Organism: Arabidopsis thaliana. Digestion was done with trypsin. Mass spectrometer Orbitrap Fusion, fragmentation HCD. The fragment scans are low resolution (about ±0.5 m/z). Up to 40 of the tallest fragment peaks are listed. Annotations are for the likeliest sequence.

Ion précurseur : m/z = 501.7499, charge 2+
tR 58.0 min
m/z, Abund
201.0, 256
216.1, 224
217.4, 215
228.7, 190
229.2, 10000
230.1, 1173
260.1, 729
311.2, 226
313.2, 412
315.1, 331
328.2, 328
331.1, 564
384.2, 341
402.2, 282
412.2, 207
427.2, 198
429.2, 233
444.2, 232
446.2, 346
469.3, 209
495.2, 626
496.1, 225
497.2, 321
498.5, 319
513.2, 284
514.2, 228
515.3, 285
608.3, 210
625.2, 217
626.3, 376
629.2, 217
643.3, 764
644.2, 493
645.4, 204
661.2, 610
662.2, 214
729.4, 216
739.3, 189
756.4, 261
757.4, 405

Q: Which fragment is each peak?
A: y2 (229.2); b2 (260.1); b3-H2O (313.2); b3 (331.1); b4-NH3 (429.2); b4 (446.2); b6-H2O (643.3); b6 (661.2); b6 M+1 (662.2); b7-H2O (756.4); b7-NH3 (757.4)

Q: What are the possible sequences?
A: MQADNTLPL [0.99]